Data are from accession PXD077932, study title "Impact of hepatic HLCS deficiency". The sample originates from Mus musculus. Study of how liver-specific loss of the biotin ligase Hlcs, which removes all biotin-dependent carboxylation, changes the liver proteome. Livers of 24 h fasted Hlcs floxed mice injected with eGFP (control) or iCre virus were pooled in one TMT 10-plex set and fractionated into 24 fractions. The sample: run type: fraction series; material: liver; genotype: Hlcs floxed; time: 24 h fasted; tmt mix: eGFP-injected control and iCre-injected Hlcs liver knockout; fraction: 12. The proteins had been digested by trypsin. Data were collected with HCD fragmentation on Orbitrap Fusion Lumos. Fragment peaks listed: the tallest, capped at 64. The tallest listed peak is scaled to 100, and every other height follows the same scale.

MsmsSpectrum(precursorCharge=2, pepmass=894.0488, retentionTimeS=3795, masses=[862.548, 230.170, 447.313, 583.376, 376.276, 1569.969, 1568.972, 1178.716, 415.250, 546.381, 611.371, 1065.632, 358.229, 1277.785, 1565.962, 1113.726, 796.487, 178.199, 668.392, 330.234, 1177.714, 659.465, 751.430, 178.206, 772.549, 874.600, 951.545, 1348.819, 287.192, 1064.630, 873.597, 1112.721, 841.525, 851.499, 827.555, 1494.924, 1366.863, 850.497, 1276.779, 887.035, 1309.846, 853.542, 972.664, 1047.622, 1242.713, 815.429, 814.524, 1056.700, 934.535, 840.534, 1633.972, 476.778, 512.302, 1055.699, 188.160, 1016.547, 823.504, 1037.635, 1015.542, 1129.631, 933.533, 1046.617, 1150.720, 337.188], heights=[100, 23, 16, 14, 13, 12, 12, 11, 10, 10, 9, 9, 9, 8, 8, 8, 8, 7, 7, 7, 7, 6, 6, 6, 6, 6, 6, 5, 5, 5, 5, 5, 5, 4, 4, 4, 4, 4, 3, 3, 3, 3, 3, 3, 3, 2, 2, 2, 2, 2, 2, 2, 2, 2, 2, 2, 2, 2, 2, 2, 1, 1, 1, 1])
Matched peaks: intact tag at 230.170 | y2 at 447.313 | a5 at 583.376 | y1 at 376.276 | b3 at 415.250 | y3 at 546.381 | b5 at 611.371 | b2 at 358.229 | b6 at 668.392 | a2 at 330.234 | b11-CH4SO at 1177.714 | y4 at 659.465 | b7-CH4SO at 751.430 | y5 at 772.549 | y6 iso1 at 874.600 | b9-CH4SO at 951.545 | b1 at 287.192 | b10-CH4SO at 1064.630 | y6 at 873.597 | y9-CH4SO at 1112.721 | b8-CH4SO at 850.497 | b12-CH4SO at 1276.779 | y7 at 972.664 | b7 at 815.429 | y8-CH4SO iso1 at 1056.700 | b4 at 512.302 | y8-CH4SO at 1055.699 | b9 iso1 at 1016.547 | b9 at 1015.542
Plausible peptides:
1. [+229.1629]-GAGPVGM[+15.9949]VTLLVAK[+229.1629] | almost certain, 99%
Elemental formula: C75[13C]8H145N17[15N]2O21S
Theoretical neutral mass: 1786.0792 Da
Bonds covered: 13 of 13
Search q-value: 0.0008
From protein: Sorbitol dehydrogenase (Sord, Q64442)
Location: 180-193
Species: Mus musculus
Peptide ends: one end was not made by the enzyme
Order not shown by the fragments: none